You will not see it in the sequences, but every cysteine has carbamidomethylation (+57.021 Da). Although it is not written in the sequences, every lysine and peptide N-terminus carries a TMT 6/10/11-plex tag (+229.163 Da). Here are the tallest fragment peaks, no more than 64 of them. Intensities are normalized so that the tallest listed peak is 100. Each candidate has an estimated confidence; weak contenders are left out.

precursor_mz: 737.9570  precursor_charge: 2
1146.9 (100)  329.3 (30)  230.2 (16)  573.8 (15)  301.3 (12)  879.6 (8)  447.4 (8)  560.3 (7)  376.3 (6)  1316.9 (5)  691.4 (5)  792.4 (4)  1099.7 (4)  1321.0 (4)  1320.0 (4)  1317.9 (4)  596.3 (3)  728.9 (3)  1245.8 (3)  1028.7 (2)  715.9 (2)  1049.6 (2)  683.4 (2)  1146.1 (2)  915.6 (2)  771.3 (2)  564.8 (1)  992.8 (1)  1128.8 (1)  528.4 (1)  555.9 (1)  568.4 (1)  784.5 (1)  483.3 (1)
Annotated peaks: 376.3 = y1+ | 447.4 = y2+ | 560.3 = y3+ | 691.4 = y4+ | 792.4 = y5+ | 879.6 = y6+ | 1146.9 = y9+ | 573.8 = y9++ | 329.3 = b1+ | 596.3 = b4+ | 683.4 = b5+ | 784.5 = b6+ | 915.6 = b7+ | 1028.7 = b8+ | 1099.7 = b9+ | 301.3 = a1+ | 728.9 = prec-H2O++
Likeliest peptide: VPGLSTMLAK - 99%
Formula: C61[13C]8H121N13[15N]2O17S
Share of listed intensity explained: 81%
Cleavages seen: 7 of 9
Observed mass: 1473.899 Da

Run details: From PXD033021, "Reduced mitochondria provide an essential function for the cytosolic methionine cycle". Biological source: Paratrimastix pyriformis. The sample: material: cells; tmt channels: differential centrifugation subcellular fractions (LOPIT). enzyme=trypsin. Setup: Orbitrap Fusion, CID. Fragment tolerance: 0.5 m/z.